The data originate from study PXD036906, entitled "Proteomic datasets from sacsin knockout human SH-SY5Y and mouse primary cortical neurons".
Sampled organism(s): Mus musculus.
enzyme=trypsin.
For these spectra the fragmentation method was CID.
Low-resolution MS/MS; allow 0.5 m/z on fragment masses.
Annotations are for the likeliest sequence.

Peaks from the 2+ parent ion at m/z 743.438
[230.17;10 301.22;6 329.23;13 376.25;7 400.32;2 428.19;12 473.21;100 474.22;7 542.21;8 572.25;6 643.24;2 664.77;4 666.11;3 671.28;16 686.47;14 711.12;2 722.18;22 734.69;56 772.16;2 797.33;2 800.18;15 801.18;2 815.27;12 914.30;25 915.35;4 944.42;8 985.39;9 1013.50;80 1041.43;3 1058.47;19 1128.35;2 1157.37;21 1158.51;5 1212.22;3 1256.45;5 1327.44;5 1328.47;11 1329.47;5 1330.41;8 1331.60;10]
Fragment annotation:
473.21: y2
1013.50: b7
734.69: precursor-H2O²⁺
914.30: b6
1157.37: y8
1058.47: y7
671.28: b4
800.18: b5
686.47: y4
329.23: b1
428.19: b2
815.27: y5
985.39: a7
542.21: b3
944.42: y6
376.25: y1
474.22: y2+i
572.25: y3
301.22: a1
1158.51: y8+i
915.35: b6+i
1041.43: y7-NH3
801.18: b5+i
643.24: a4
797.33: y5-H2O
400.32: a2
Shortlist:
#1 (tmt)-VVNEENVPK(tmt) (confidence 0.99)
Modifications: a TMT 6/10/11-plex tag on the N-terminus and a TMT 6/10/11-plex tag on K9
Formula: C60[13C]8H114N14[15N]2O20
Intensity explained: 83%
Bonds covered: 8 of 8
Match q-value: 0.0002
From protein: Cortactin-binding protein 2 (Cttnbp2, B9EJA2)
Observed mass: 1484.861 Da
Residues whose order the peaks leave open: none